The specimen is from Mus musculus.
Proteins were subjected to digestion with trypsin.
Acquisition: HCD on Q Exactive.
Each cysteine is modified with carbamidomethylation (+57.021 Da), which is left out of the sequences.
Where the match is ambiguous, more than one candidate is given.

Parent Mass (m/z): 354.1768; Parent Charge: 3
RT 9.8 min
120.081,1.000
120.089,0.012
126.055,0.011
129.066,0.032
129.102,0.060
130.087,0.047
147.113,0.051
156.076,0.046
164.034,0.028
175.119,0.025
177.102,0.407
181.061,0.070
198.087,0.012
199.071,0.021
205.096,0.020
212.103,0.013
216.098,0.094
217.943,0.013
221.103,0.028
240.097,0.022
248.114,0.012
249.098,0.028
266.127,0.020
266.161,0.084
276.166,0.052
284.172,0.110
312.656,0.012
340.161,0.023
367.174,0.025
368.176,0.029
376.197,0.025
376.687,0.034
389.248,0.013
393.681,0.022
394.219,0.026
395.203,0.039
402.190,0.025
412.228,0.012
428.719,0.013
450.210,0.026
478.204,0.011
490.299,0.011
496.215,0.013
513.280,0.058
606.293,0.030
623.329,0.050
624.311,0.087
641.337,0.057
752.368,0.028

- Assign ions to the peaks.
  147.113	y1
284.172	y2
412.228	y3
513.280	y4
641.337	y5
428.719	y7^2+
205.096	b2
129.102	y1-H2O
130.087	y1-NH3
266.161	y2-H2O
394.219	y3-H2O
395.203	y3-NH3
623.329	y5-H2O
624.311	y5-NH3
312.656	y5-NH3^2+
752.368	y6-NH3
376.197	y6-H2O^2+
376.687	y6-NH3^2+
177.102	a2
198.087	internal SQ-H2O
216.098	internal SQ
266.127	internal QH
367.174	internal TQH
120.081	immonium F

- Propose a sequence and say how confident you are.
  GFSQQTQHK
Match probability: 99%
Competing matches: none

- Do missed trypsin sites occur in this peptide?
  No, none.

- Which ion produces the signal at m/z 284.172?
  The signal at m/z 284.172 corresponds to y2, namely the last 2 residues (HK), charge 1+.

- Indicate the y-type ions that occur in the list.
  y1, y2, y3, y4, y5 and y7.

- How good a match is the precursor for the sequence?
  Referenced to the computed m/z of 354.1772, the error is -1.1 ppm.